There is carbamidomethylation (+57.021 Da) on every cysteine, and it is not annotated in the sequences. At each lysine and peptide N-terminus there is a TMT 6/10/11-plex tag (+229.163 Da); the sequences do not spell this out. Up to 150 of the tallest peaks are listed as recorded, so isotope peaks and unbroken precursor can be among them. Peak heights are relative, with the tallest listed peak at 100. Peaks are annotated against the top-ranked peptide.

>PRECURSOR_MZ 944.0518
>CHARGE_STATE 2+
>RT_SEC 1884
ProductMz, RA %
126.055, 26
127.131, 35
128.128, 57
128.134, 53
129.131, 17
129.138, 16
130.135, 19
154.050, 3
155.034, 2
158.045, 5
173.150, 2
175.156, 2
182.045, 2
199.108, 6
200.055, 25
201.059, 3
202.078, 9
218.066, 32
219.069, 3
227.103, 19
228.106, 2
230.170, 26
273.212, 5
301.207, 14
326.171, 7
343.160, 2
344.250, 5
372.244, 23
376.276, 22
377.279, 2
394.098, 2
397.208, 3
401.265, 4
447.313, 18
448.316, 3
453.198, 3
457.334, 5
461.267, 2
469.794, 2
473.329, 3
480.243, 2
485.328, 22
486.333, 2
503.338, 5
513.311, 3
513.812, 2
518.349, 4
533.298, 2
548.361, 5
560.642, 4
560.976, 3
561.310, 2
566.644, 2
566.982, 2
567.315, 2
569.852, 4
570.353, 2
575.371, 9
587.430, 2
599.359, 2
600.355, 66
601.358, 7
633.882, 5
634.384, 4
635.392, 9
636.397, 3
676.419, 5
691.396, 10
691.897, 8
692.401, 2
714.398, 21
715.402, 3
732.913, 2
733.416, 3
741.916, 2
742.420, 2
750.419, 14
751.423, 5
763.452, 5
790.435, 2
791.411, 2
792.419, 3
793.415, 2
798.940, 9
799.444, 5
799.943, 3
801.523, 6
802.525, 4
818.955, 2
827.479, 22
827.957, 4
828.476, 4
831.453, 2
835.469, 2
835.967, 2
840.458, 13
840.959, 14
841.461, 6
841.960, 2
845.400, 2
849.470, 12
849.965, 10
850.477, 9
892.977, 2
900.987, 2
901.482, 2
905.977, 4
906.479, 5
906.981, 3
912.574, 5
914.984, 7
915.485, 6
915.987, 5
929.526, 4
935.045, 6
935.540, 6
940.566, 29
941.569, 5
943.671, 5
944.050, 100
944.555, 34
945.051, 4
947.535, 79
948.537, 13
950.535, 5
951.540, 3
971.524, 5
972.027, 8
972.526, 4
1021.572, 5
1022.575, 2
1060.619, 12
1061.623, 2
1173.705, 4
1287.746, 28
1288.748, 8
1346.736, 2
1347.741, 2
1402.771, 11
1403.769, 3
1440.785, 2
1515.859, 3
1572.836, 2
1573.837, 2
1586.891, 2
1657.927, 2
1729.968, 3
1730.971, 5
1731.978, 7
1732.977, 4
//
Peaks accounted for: y1+ +K (376.28) | y2+ +A (447.31) | y3+ +A (518.35) | y4+ +G (575.37) | y5+ +T (676.42) | y6+ +S (763.45) | y8+ +PS (947.54) | y9+ +I (1060.62) | y10+ +I (1173.71) | y11+ +N (1287.75) | y12+ +N(deam) (1402.77) | y13+ +L (1515.86) | y14+ +A (1586.89) | b1+ +A (301.21) | b2+ +A (372.24) | b3+ +L (485.33) | b4+ +N(deam) (600.36) | b5+ +N (714.40) | b6+ +I (827.48) | b7+ +I (940.57) | b13+ (1440.79) | y8-H2O+ (929.53) | a1+ (273.21) | a2+ (344.25) | a3+ (457.33) | a7+ (912.57) | p-H2O++ (935.05) | p++ (944.05) | LN(deam)N internal (343.16) | whole tag (230.17) | reporter ion (127.13) | reporter ion (128.13) | reporter ion (128.13) | reporter ion (129.13) | reporter ion (129.14) | reporter ion (130.14) | y1+ 13C (377.28) | y2+ 13C (448.32) | b3+ 13C (486.33) | b4+ 13C (601.36) | b5+ 13C (715.40) | b6+ 13C (828.48) | p-H2O++ 13C (935.54) | b7+ 13C (941.57) | p++ 13C (944.56) | p++ 13C2 (945.05) | y8+ 13C (948.54) | y9+ 13C (1061.62) | y11+ 13C (1288.75) | y12+ 13C (1403.77)
Peptide: AALN(deam)NIIPSSTGAAK
ID confidence: 0.99
Modified residues: deamidation on N4; Formula: C77[13C]8H145N19[15N]2O26; Intensity explained: 63%; Backbone bonds with an ion: 13 of 14; Order not fixed by the main ion series: P8-S9

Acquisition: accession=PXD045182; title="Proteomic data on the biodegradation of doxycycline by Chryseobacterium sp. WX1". The origin of the sample is Chryseobacterium sp. P567. Conditions of this sample: strain: WX1; material: cells; time: 24 h; medium: doxycycline degradation medium. Cleavage enzyme: trypsin. Run on Orbitrap Exploris 480, fragmented with HCD.